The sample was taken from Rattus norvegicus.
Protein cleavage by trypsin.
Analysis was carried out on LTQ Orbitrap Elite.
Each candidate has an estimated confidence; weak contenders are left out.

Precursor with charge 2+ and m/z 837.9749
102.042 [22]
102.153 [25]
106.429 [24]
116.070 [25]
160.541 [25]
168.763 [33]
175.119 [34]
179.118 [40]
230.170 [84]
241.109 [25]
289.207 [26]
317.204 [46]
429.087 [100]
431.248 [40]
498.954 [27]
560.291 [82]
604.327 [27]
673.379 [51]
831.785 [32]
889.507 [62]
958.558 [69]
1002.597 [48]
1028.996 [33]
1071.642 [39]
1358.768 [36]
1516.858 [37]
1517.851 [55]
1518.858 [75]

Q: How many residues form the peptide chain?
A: Its length is 13 residues.

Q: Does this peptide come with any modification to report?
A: Yes. Modification list: a TMT 6/10/11-plex tag on the N-terminus.

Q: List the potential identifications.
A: (tmt)-SNEILTAIIQGMR 99%

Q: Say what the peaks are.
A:
175.119 → y1
230.170 → tag ion
289.207 → a1
317.204 → b1
431.248 → b2
560.291 → b3
604.327 → y5
673.379 → b4
889.507 → y8
958.558 → b7
1002.597 → y9
1071.642 → b8
1358.768 → y12

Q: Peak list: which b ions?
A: b1, b2, b3, b4, b7 and b8.

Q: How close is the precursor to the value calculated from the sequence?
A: Against the calculated m/z of 837.9741, the error is +0.9 ppm.

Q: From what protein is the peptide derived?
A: Importin subunit beta-1 (Kpnb1, P52296), residues 169 to 181.